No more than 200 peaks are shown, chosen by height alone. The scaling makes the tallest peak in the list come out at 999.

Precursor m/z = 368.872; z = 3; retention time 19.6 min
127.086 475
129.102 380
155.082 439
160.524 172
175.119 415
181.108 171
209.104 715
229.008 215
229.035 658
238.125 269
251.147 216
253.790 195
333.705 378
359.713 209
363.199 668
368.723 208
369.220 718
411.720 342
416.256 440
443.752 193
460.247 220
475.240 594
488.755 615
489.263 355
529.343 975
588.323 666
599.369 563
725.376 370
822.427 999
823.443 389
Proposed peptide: KGPPHLHYR (0.99)
Molecular formula: C51H77N17O11
Monoisotopic mass: 1103.5988 Da
From protein: Dedicator of cytokinesis protein 3 (DOCK3, Q8IZD9)
Species: Homo sapiens
Residues whose order the peaks leave open: H7-Y8
Peak identities: y1 175.12; y3 475.24; y3++ 238.13; y4 588.32; y5 725.38; y5++ 363.20; y6 822.43; y6++ 411.72; y7++ 460.25; y8++ 488.76; int GP-CO 127.09; int GP 155.08; int HL 251.15

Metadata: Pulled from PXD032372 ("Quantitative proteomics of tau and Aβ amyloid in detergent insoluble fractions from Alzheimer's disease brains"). This sample is of Homo sapiens origin. Sample conditions: material: frontal cortex; clinical group: Alzheimer's disease. The digesting enzyme was trypsin. Fragmentation was carried out by HCD, with Orbitrap Eclipse as the instrument.